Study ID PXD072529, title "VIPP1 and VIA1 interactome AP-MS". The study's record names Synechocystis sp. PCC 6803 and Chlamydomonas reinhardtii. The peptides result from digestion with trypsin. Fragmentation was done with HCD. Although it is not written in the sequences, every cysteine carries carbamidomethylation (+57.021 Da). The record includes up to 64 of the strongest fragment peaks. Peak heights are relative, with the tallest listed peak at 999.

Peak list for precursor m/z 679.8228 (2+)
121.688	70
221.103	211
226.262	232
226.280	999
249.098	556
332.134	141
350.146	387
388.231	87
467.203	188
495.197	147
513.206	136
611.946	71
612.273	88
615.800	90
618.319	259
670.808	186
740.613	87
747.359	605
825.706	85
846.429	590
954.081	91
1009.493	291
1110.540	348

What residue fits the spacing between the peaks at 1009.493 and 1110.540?
The difference is 101.047, which corresponds to threonine (T), residue mass 101.048.

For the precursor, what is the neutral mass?
M = (m/z − 1.00728) × 2 = 1357.631 Da.

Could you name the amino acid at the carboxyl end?
Arginine [R].

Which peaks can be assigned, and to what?
| m/z | ion |
|---|---|
| 221.103 | a2+ |
| 249.098 | b2+ |
| 332.134 | b3-H2O+ |
| 350.146 | b3+ |
| 388.231 | y3+ |
| 495.197 | b4-H2O+ |
| 513.206 | b4+ |
| 612.273 | b5+ |
| 618.319 | y5+ |
| 670.808 | prec-H2O++ |
| 747.359 | y6+ |
| 846.429 | y7+ |
| 1009.493 | y8+ |
| 1110.540 | y9+ |

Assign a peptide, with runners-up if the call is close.
[Gln->pyro-Glu]-QHTYVETENVR
Confidence: very strong
Alternatives: none found

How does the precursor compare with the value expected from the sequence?
theoretical_mz=679.8204; error=+3.5 ppm.

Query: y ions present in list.
y3, y5, y6, y7, y8 and y9.